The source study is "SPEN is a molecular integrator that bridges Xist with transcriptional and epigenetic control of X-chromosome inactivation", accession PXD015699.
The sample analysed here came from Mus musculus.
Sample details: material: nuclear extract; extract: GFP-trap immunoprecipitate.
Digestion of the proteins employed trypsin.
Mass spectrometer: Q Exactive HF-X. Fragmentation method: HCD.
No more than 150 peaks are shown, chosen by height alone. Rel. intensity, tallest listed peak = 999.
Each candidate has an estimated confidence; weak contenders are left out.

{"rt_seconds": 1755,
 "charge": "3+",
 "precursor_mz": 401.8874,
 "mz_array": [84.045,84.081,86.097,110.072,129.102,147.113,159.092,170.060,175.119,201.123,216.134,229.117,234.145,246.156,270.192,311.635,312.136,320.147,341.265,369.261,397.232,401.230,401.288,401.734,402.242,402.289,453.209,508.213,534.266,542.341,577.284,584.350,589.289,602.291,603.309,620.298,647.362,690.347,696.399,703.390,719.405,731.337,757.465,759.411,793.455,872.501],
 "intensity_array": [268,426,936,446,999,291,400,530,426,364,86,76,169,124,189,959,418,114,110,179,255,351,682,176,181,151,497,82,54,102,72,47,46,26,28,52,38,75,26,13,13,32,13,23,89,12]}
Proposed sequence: RLVSQEAWSK, probability 0.99
Elemental formula: C53H86N16O16; Error: -0.3 ppm; Bonds covered: 5 of 9; Protein's organism: Mus musculus; Order not fixed by the main ion series: R1-L2, S4-Q5, E6-W8
Assigned peaks:
147.113,y1
234.145,y2
620.298,y5
270.192,b2
369.261,b3
584.350,b5
129.102,y1-H2O
216.134,y2-H2O
602.291,y5-H2O
731.337,y6-NH3
341.265,a3
84.045,imm(E-H2O)
84.081,imm(K-NH3)
86.097,imm(L/I)
159.092,imm(W)